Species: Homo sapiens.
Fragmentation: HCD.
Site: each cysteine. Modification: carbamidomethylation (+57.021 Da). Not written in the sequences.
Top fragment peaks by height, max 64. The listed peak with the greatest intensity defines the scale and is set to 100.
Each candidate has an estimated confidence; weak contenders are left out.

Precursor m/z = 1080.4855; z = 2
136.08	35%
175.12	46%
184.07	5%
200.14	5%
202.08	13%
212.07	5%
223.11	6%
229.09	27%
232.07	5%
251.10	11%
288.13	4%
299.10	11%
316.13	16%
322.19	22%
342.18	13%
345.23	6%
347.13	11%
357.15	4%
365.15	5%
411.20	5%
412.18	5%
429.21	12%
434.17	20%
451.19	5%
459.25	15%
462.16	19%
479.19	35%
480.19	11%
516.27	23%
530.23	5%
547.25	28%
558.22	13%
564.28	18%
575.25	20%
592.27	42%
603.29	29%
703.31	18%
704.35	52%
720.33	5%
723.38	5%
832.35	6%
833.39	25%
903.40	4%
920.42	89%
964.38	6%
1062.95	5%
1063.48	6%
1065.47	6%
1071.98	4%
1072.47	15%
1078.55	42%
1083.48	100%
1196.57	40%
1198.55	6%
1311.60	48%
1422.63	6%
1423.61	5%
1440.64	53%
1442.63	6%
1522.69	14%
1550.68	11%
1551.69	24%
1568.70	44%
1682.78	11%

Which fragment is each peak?
136.08 -> imm(Y); 175.12 -> y1; 184.07 -> internal-SN-H2O; 202.08 -> internal-SN; 223.11 -> a2; 229.09 -> internal-NN; 251.10 -> b2; 316.13 -> internal-SNN; 322.19 -> y2; 342.18 -> internal-NNL; 347.13 -> b3-H2O; 365.15 -> b3; 429.21 -> internal-SNNL; 451.19 -> a4; 459.25 -> y3; 462.16 -> b4-NH3; 479.19 -> b4; 516.27 -> y4; 564.28 -> a5; 575.25 -> b5-NH3; 592.27 -> b5; 603.29 -> y5; 703.31 -> b6-NH3; 704.35 -> y6; 720.33 -> b6; 832.35 -> b7-NH3; 833.39 -> y7; 903.40 -> y8-NH3; 920.42 -> y8; 1065.47 -> y9-H2O; 1071.98 -> prec-NH3++; 1083.48 -> y9; 1196.57 -> y10; 1311.60 -> y11; 1422.63 -> y12-H2O; 1423.61 -> y12-NH3; 1440.64 -> y12; 1550.68 -> y13-H2O; 1568.70 -> y13

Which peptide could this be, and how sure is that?
YSNNLQEDIYSETSGHFR
Reliability: confident, 99%

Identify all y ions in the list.
y1, y2, y3, y4, y5, y6, y7, y8, y9, y10, y11, y12 and y13.

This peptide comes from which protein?
Annexin A10 (ANXA10, Q9UJ72), residues 135 to 152.